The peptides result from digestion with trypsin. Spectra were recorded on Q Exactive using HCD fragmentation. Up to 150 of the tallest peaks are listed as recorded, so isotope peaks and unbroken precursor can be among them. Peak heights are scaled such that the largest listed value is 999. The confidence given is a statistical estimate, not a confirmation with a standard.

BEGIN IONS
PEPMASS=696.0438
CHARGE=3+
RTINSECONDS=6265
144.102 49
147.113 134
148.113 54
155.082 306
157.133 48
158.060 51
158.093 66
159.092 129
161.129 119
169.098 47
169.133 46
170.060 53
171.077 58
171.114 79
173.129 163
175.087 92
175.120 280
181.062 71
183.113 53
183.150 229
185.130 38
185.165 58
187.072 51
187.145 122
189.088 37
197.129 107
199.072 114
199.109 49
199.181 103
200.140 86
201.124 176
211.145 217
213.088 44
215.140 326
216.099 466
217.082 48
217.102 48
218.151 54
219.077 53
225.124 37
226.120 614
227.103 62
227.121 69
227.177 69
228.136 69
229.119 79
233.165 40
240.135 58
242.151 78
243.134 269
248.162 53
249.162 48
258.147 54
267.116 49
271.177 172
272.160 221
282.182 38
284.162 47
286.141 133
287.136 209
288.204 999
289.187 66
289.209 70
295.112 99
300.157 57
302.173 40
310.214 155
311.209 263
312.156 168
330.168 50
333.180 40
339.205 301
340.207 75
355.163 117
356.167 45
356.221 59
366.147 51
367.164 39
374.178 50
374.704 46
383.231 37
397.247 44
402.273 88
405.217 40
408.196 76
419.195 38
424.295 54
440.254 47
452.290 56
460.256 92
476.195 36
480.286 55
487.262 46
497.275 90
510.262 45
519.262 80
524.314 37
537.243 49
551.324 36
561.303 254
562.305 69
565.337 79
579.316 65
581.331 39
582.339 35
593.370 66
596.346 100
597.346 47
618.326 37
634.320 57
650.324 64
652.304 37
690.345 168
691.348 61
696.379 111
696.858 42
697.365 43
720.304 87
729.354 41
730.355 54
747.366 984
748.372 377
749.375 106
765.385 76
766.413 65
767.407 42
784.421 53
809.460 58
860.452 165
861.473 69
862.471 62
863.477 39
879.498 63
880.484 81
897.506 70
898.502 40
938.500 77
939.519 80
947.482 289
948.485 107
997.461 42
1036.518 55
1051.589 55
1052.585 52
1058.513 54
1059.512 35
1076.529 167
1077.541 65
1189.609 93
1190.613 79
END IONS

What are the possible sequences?
TNAPIVSTIIESLGETGDLR 99%

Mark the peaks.
y1-NH3 158.09, y1 175.12, b2-NH3 199.07, b2 216.10, b2 M+1 217.10, SLG-H2O internal 240.14, SLG internal 258.15, y2-NH3 271.18, API internal 282.18, STI-H2O internal 284.16, GDL internal 286.14, b3 287.14, y2 288.20, y2 M+1 289.21, LGE internal 300.16, STI internal 302.17, PIV internal 310.21, IES-H2O internal 312.16, IES internal 330.17, IIE internal 356.22, b4-NH3 367.16, PIVS internal 397.25, y4 460.26, b5 497.28, y5 561.30, y5 M+1 562.31, b6-NH3 579.32, b6 596.35, b6 M+1 597.35, y6 690.35, y6 M+1 691.35, y7-H2O 729.35, y7 747.37, y7 M+1 748.37, y7 M+2 749.38, b8-H2O 766.41, b8 784.42, y8 860.45, b9-H2O 879.50, b9-NH3 880.48, b9 897.51, b9 M+1 898.50, y9 947.48, y9 M+1 948.49, y10-H2O 1058.51, y10-H2O M+1 1059.51, y10 1076.53, y10 M+1 1077.54, y11 1189.61, y11 M+1 1190.61

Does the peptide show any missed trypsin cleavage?
There are none.

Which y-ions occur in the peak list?
y1, y2, y4, y5, y6, y7, y8, y9, y10 and y11.